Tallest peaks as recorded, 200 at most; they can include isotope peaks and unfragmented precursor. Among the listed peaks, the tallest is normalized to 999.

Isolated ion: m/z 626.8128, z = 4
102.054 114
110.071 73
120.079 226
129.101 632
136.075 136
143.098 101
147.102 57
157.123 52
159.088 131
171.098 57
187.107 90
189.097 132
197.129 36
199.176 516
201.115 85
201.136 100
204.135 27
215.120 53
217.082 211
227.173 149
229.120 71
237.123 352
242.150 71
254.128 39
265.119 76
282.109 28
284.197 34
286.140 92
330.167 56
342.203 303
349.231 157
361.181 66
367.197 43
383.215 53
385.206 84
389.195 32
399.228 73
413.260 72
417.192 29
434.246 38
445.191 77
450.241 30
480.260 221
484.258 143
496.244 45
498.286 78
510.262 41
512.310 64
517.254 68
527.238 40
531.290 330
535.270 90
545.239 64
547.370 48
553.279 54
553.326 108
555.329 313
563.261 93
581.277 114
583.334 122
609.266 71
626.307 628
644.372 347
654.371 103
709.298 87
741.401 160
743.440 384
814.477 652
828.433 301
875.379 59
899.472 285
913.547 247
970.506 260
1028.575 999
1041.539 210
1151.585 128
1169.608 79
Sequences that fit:
#1 TYSELDPSLSEIQAAASSAVTAHR (prob. 0.99)
Chemical formula: C106H170N30O40; Monoisotopic mass: 2503.2191 Da; Matched intensity: 25%; Bonds covered: 12 of 23; Neutral mass: 2503.222 Da; Order taken from the database: T1-Y2, S3-D6, P7-I12, A22-R24
Fragment annotation: 383.22 -> y3+, 484.26 -> y4+, 583.33 -> y5+, 654.37 -> y6+, 741.40 -> y7+, 828.43 -> y8+, 899.47 -> y9+, 450.24 -> y9++, 970.51 -> y10+, 1041.54 -> y11+, 1169.61 -> y12+, 265.12 -> b2+, 709.30 -> b6+, 1151.59 -> y12-H2O+, 875.38 -> b8-H2O+, 237.12 -> a2+, 330.17 -> internal SEL, 385.21 -> internal PSLS, 445.19 -> internal SELD, 102.05 -> imm(E), 110.07 -> imm(H), 136.08 -> imm(Y)

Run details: The enzyme used for digestion was trypsin.